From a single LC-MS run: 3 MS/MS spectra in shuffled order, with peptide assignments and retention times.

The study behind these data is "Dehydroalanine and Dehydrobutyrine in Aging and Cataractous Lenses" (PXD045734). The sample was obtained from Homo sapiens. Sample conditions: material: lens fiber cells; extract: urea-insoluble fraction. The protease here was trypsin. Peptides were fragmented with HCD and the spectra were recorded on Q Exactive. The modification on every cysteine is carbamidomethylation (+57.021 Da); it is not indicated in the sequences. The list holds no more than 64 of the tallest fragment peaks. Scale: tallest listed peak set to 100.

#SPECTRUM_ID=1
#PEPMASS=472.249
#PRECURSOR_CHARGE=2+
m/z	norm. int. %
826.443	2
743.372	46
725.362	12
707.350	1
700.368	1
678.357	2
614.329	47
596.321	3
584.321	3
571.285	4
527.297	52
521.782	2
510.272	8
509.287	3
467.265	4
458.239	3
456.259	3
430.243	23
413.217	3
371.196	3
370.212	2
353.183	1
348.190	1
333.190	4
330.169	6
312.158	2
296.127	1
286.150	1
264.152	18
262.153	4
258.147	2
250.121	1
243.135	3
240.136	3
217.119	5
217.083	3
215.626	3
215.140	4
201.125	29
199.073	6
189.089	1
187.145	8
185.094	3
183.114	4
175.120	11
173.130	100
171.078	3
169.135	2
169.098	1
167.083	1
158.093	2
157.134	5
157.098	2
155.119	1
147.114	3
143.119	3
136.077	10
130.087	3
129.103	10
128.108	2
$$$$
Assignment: SLESPPASR - firm, 99%
Labelled peaks: 157.098: internal-SP-28 | 158.093: y1-17 | 167.083: internal-SP-18 | 169.098: internal-PA | 173.130: a2 | 175.120: y1 | 183.114: b2-18 | 185.094: internal-SP | 189.089: internal-ES-28 | 199.073: internal-ES-18 | 201.125: b2 | 215.140: internal-LE-28 | 215.626: y4^2+ | 217.083: internal-ES | 243.135: internal-LE | 262.153: y2 | 264.152: y5^2+ | 312.158: b3-18 | 330.169: b3 | 333.190: y3 | 353.183: internal-SPPA | 413.217: y4-17 | 430.243: y4 | 509.287: y5-18 | 510.272: y5-17 | 527.297: y5 | 596.321: y6-18 | 614.329: y6 | 725.362: y7-18 | 743.372: y7
RT: 18.8 min

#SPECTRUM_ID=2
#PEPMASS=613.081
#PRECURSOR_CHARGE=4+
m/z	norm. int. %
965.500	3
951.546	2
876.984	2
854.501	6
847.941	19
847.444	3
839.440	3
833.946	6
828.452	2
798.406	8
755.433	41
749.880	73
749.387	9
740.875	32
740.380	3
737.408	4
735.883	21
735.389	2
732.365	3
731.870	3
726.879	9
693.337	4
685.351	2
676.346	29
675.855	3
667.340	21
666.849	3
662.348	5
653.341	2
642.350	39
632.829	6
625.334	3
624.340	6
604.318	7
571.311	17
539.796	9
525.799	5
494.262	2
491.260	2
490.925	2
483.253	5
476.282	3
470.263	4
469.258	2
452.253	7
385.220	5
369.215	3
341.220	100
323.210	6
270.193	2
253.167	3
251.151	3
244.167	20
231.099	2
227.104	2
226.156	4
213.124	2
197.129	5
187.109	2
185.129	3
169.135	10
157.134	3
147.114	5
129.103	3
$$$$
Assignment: LRDKQ[+0.9840]WHLEGSFPVLATEPPK - good, 95%
Labelled peaks: 129.103: y1-18 | 147.114: y1 | 157.134: internal-LA-28 | 169.135: internal-PV-28 | 185.129: internal-LA | 197.129: internal-PV | 226.156: y2-18 | 227.104: internal-EP | 231.099: internal-TE | 244.167: y2 | 251.151: internal-HL | 253.167: b2-17 | 270.193: b2 | 323.210: y3-18 | 341.220: y3 | 369.215: y7-18^2+ | 385.220: b3 | 452.253: y4-18 | 470.263: y4 | 476.282: y9^2+ | 483.253: b7^2+ | 539.796: b8^2+ | 571.311: y5 | 604.318: b9^2+ | 625.334: b5-17 | 632.829: b10^2+ | 667.340: b11-18^2+ | 676.346: b11^2+ | 740.875: b12-18^2+ | 749.880: b12^2+ | 755.433: y7 | 798.406: b13^2+ | 847.941: b14^2+ | 854.501: y8 | 965.500: b7
RT: 38.0 min

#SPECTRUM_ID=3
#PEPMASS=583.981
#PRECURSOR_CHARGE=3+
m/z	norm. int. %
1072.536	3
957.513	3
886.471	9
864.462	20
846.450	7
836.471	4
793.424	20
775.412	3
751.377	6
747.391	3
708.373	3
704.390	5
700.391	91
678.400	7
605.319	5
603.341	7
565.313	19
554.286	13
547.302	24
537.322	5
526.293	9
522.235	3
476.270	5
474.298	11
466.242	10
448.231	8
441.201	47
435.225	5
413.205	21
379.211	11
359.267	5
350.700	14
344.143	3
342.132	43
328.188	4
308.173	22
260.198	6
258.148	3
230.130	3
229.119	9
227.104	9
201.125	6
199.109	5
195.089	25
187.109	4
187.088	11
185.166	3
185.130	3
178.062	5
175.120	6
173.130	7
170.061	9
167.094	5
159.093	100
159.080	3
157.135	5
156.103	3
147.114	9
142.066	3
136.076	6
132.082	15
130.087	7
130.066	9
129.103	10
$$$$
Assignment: GHIASVLN[+0.9840]AWPEDVIK - firm, 99%
Labelled peaks: 129.103: y1-18 | 130.087: y1-17 | 147.114: y1 | 157.135: internal-IA-28 | 159.093: imm W | 167.094: a2 | 185.130: internal-IA | 187.109: internal-SV | 195.089: b2 | 199.109: internal-PE-28 | 201.125: internal-LN[+0.9840]-28 | 227.104: internal-PE | 229.119: internal-LN[+0.9840] | 258.148: internal-ASV | 260.198: y2 | 308.173: b3 | 328.188: internal-VLN[+0.9840] | 342.132: internal-PED | 350.700: y6^2+ | 359.267: y3 | 379.211: b4 | 435.225: y7-17^2+ | 441.201: internal-PEDV | 448.231: b5-18 | 466.242: b5 | 474.298: y4 | 537.322: a6 | 547.302: b6-18 | 554.286: internal-PEDVI | 565.313: b6 | 603.341: y5 | 678.400: b7 | 700.391: y6 | 775.412: b8-18 | 793.424: b8 | 836.471: a9 | 846.450: b9-18 | 864.462: b9 | 886.471: y7 | 957.513: y8 | 1072.536: y9
RT: 43.5 min